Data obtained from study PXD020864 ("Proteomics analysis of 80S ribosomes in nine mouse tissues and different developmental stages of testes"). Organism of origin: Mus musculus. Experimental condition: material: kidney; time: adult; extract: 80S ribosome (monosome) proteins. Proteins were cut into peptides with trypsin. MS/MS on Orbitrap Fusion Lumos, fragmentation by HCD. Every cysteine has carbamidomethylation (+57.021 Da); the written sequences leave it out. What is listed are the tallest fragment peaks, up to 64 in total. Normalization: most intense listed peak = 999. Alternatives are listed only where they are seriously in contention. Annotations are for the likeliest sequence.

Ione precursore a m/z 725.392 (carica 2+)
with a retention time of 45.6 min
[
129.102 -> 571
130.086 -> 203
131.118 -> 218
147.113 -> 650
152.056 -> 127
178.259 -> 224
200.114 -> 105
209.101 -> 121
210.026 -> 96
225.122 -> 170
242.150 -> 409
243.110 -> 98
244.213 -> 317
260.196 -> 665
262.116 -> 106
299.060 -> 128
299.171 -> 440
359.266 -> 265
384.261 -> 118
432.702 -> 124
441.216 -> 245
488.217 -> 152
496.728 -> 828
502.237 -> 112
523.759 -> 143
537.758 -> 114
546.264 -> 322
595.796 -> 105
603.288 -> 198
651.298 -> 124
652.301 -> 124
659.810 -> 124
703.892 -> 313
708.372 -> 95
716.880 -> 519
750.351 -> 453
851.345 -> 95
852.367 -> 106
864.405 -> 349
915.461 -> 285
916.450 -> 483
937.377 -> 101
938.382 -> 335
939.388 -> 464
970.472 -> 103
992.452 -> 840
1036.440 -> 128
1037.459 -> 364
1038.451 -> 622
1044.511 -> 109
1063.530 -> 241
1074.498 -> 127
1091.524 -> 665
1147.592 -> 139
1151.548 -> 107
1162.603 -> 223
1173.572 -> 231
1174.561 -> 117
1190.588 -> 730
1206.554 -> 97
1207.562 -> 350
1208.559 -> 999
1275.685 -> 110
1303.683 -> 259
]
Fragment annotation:
147.11,y1 +K
260.20,y2 +L
359.27,y3 +V
200.11,b1 +[+43.0058]-R
502.24,b4 +TNS
603.29,b5 +T
750.35,b6 +F
864.41,b7 +N
432.70,b7(2+)
992.45,b8 +Q
496.73,b8(2+)
1091.52,b9 +V
546.26,b9(2+)
1190.59,b10 +V
595.80,b10(2+)
1303.68,b11 +L
129.10,y1-H2O
130.09,y1-NH3
488.22,b8-NH3(2+)
1074.50,b9-NH3
537.76,b9-NH3(2+)
1173.57,b10-NH3
1063.53,a9
1275.69,a11
716.88,precursor-NH3(2+)
243.11,int. NQ
262.12,int. FN
Putative peptide: [+43.0058]-RTNSTFNQVVLK, 55%
Measured neutral mass: 1448.769 Da